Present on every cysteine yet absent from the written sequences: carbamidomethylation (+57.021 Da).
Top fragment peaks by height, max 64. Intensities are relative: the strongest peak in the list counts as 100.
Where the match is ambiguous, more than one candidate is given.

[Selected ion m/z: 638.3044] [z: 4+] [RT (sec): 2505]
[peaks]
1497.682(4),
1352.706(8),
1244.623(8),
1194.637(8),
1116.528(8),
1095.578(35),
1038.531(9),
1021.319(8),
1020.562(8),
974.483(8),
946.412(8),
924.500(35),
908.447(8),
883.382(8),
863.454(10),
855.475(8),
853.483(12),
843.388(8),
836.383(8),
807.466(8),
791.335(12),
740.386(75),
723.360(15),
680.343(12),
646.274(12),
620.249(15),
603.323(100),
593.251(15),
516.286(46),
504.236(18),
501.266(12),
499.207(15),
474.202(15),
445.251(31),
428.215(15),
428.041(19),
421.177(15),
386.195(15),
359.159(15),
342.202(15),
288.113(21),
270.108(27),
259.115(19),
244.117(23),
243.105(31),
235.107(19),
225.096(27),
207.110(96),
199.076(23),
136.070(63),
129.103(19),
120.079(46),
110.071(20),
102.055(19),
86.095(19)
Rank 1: SFDTAAAYQNETGVGNALHSAGVNR
How sure: confident, 99%
Modified residues: none | Formula: C107H164N34O39 | Theoretical neutral mass: 2549.1895 Da | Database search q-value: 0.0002 | Precursor neutral mass: 2549.188 Da
Identified fragments:
86.095: imm. L/I
102.055: imm. E
110.071: imm. H
120.079: imm. F
207.110: a2
225.096: internal HS
235.107: b2
243.105: internal QN
359.159: internal DTAA
428.215: y4-NH3
445.251: y4
516.286: y5
593.251: b6
603.323: y6
646.274: b7-H2O
723.360: y7-NH3
740.386: y7
853.483: y8
924.500: y9
974.483: b19^2
1020.562: y10-H2O
1038.531: y10
1095.578: y11
1194.637: y12
1352.706: y14

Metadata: The proteins had been digested by trypsin.